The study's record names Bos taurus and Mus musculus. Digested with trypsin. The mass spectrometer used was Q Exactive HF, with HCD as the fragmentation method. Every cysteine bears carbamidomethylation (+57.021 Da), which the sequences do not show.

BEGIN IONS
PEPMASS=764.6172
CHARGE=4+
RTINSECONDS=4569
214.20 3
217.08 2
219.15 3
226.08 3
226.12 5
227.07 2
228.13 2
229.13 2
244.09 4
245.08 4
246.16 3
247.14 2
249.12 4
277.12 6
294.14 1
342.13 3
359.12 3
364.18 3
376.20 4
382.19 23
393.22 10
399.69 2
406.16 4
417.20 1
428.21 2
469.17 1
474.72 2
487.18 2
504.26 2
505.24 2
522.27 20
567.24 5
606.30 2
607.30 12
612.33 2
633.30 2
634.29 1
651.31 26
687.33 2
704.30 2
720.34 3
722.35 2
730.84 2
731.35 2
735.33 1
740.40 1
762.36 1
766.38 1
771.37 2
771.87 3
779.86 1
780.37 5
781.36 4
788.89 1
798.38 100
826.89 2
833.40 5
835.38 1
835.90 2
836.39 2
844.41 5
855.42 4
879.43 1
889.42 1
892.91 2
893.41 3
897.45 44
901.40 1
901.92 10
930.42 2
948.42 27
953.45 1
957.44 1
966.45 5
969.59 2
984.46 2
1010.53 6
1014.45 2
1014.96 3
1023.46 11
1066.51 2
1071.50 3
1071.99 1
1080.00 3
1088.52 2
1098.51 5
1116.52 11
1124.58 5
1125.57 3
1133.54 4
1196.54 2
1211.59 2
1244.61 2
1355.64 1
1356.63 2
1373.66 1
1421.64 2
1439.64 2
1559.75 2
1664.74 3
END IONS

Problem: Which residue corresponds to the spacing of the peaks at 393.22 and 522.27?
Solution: The interval measures 129.05 and matches glutamate (E), residue mass 129.04.

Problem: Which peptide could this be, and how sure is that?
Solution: LMHPQPEDPAKESVQDENLVFEEFAR
Probability correct: 99%

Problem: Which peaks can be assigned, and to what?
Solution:
217.08: internal ES
219.15: internal VF-CO
226.12: internal PQ
227.07: internal ED-H2O
228.13: internal VQ
229.13: y2-NH3+
244.09: internal QD
245.08: internal ED
246.16: y2+
247.14: internal VF
249.12: internal FE-CO
277.12: internal FE
342.13: internal PED
359.12: internal DEN
364.18: b3-H2O+
376.20: y3-NH3+
382.19: b3+
393.22: y3+
399.69: y6++
406.16: internal FEE
417.20: b7++
474.72: b8++
487.18: internal QDEN
504.26: y4-H2O+
505.24: y4-NH3+
522.27: y4+
567.24: internal PQPED
607.30: b5+
612.33: internal PAKESV
633.30: y5-H2O+
651.31: y5+
687.33: b12++
720.34: b19+++
730.84: b13++
731.35: b13++ iso1
771.37: b14-H2O++
771.87: b14-NH3++
780.37: b14++
798.38: y6+
833.40: b7+
835.90: b15-NH3++
844.41: b15++
879.43: y7-H2O+
892.91: b16-H2O++
893.41: b16-NH3++
897.45: y7+
901.92: b16++
930.42: b8-H2O+
948.42: b8+
957.44: b17-H2O++
966.45: b17++
1010.53: y8+
1014.45: b18-H2O++
1014.96: b18-NH3++
1023.46: b18++
1071.50: b19-NH3++
1080.00: b19++
1088.52: a10+
1098.51: b10-H2O+
1116.52: b10+
1124.58: y9+
1244.61: b11+
1355.64: b12-H2O+
1356.63: b12-NH3+
1373.66: b12+
1559.75: b14+

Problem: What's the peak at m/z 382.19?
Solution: For m/z 382.19, the assignment is b3+: the first 3 residues (LMH), charge 1+.

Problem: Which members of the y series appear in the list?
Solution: y2, y3, y4, y5, y6, y7, y8 and y9.

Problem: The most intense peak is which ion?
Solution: The identity of the m/z 798.38 peak is y6+: the last 6 residues (FEEFAR), charge 1+.